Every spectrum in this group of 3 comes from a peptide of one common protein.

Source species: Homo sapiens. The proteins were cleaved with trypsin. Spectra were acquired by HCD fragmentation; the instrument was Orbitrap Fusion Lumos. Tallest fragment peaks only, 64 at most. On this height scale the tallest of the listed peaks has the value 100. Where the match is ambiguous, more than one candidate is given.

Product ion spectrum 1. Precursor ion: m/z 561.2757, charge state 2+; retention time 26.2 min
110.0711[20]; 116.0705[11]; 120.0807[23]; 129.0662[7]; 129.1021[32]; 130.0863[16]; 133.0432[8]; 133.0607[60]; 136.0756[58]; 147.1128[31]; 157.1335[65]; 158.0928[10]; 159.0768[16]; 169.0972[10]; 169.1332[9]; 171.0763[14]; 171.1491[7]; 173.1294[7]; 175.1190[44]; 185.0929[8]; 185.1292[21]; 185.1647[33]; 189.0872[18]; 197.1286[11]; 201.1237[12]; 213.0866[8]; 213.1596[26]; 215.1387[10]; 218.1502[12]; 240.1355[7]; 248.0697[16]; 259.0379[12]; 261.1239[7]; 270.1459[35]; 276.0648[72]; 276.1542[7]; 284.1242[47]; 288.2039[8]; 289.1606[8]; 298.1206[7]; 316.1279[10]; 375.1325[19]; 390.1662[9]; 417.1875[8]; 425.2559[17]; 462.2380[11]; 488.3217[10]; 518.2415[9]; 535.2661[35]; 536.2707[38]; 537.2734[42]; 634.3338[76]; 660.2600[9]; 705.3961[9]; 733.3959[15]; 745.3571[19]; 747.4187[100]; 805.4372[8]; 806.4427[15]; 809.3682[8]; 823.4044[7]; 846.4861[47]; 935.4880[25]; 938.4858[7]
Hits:
1. DC[Carbamidomethyl]VIVTC[Carbamidomethyl]VR [99%]
Ions assigned:
ion	m/z
immonium C(cam)	133.0432
y1-NH3	158.0928
y1	175.1190
a2	248.0697
b2	276.0648
b3	375.1325
y3-NH3	417.1875
y4-NH3	518.2415
y4	535.2661
y5	634.3338
y6	747.4187
y7	846.4861

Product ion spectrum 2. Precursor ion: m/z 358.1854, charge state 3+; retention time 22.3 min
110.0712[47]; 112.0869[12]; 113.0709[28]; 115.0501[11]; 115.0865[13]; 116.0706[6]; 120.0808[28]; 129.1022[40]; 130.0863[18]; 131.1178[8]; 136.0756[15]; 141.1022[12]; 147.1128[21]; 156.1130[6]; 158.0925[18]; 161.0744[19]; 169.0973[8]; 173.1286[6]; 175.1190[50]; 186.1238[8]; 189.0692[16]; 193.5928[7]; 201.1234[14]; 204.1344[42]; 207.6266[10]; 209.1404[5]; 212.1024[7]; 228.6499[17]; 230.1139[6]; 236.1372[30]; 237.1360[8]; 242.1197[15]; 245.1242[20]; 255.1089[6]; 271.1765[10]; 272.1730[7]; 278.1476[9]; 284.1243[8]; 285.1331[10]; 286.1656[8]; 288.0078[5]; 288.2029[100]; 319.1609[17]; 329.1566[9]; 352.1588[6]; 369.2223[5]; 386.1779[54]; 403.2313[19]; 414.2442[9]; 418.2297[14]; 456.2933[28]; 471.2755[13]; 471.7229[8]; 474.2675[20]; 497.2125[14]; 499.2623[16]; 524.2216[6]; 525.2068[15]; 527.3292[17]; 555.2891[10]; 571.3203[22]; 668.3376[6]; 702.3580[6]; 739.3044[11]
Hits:
1. IQEFHVDGK [99%]
Ions assigned:
ion	m/z
immonium H	110.0712
immonium F	120.0808
y1-H2O	129.1022
y1-NH3	130.0863
y1	147.1128
y2-H2O	186.1238
y2	204.1344
y5++	278.1476
y3	319.1609
int. HVD	352.1588
y4	418.2297
y8-NH3++	471.7229
y5	555.2891
y6	702.3580

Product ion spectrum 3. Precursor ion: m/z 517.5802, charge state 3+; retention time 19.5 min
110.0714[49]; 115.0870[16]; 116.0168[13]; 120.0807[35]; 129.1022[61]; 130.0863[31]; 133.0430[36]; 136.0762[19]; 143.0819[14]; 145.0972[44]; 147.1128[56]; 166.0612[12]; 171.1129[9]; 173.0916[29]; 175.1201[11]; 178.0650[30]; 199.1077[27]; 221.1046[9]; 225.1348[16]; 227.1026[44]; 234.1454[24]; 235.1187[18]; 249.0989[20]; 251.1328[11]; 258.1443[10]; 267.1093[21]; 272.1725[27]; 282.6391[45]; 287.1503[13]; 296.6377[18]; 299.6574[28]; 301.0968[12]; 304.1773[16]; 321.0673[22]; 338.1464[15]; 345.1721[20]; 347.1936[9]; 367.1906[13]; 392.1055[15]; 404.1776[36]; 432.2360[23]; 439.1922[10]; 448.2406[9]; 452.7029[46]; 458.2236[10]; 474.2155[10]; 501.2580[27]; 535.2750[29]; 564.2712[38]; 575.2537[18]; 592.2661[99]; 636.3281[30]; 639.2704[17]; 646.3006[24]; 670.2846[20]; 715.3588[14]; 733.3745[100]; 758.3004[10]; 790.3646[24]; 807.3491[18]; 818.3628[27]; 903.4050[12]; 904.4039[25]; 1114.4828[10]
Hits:
1. FRQC[Carbamidomethyl]PEPTSTAEK [99%]
Ions assigned:
ion	m/z
immonium F	120.0807
y1-H2O	129.1022
y1-NH3	130.0863
immonium C(cam)	133.0430
y1	147.1128
y2-H2O	258.1443
b2-NH3	287.1503
b4++	296.6377
b2	304.1773
y3	347.1936
y7++	367.1906
b3	432.2360
y4	448.2406
int. PTSTA	458.2236
y5	535.2750
a4	564.2712
b4	592.2661
y7-H2O	715.3588
y7	733.3745
a6	790.3646
b6	818.3628
Probably mixed in: C[Carbamidomethyl]C[Carbamidomethyl]AAADPHEC[Carbamidomethyl]YAK, 3+, precursor 518.20. Ions: b2 321.0673, b3 392.1055, y5 670.2846, y6 807.3491, y7 904.4039

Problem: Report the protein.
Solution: Probable helicase senataxin (SETX, Q7Z333).